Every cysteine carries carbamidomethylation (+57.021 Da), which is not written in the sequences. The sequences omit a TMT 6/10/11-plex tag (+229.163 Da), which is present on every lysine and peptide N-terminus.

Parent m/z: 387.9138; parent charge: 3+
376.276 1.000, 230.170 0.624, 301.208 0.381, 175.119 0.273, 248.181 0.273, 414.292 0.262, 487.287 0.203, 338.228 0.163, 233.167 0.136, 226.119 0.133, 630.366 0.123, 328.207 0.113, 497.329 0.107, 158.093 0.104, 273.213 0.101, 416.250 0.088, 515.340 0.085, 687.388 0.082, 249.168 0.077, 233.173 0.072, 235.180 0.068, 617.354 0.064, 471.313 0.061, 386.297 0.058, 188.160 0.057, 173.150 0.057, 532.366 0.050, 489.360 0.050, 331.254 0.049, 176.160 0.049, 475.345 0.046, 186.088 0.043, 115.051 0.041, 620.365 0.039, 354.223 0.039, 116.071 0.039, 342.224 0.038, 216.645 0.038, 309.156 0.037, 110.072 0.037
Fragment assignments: cleaved tag (230.170); a1 (273.213); b1 (301.208); y1 (376.276); a2 (386.297); b2 (414.292); y2 (475.345); b3-18 (497.329); b3 (515.340); y3 (532.366); b4 (630.366); b5 (687.388)
Top hit: ALTDGVK (very high, 98%)
Monoisotopic mass: 1160.7171 Da; Precursor mass error: +2.1 ppm; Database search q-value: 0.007; From protein: Mg-protoporphyrin IX chelatase (chlI, Q4G388); Location: 128-134; Organism: Emiliania huxleyi; Stretches of unproven order: none

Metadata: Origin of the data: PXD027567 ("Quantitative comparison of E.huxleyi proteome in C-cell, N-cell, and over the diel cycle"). In terms of species, the sample is from Emiliania huxleyi. Quantitative TMT proteomics of whole-cell Emiliania huxleyi proteome over a 24 hour light/dark cycle, and comparing calcifying C-cells with non-calcifying N-cells. The design samples time points across the diel cycle. Peptides were produced with trypsin as the protease. These are HCD spectra acquired on Q Exactive HF.